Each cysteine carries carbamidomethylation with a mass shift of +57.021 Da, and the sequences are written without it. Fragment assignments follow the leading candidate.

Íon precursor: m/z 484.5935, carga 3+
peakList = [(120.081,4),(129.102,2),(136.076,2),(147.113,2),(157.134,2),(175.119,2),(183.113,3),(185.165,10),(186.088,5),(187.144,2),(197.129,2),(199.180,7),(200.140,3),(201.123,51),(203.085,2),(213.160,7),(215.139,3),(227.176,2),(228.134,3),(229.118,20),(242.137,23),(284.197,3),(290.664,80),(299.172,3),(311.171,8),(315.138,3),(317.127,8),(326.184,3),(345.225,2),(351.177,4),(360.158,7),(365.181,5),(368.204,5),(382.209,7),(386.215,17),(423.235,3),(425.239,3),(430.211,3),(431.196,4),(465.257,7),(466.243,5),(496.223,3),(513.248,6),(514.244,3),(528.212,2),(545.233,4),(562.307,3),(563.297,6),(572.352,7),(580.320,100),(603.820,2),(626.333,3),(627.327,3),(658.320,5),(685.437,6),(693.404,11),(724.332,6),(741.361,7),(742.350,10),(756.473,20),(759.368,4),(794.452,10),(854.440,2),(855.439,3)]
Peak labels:
- 386.215: y4
- 242.137: y5 2+
- 580.320: y6
- 290.664: y6 2+
- 693.404: y7
- 794.452: y8
- 229.118: b2
- 360.158: b3
- 431.196: b4
- 545.233: b5
- 658.320: b6
- 759.368: b7
- 368.204: y4-H2O
- 466.243: y5-NH3
- 563.297: y6-NH3
- 603.820: y12-NH3 2+
- 528.212: b5-NH3
- 741.361: b7-H2O
- 742.350: b7-NH3
- 854.440: b8-H2O
- 201.123: a2
- 186.088: internal AN
- 187.144: internal LT-CO
- 197.129: internal LT-H2O
- 200.140: internal NL-CO
- 203.085: internal MA
- 215.139: internal LT
- 228.134: internal NL
- 299.172: internal ANL
- 317.127: internal MAN
- 430.211: internal LMAN
- 465.257: internal PPGGR
Hits:
* DLMANLTLPPGGRP (99%)
PTMs: none | Precursor mass error: -1.1 ppm | Backbone bonds with an ion: 9 of 13 | Order taken from the database: D1-L2, G11-P14

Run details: Sample species: Homo sapiens. The fragments were produced by HCD.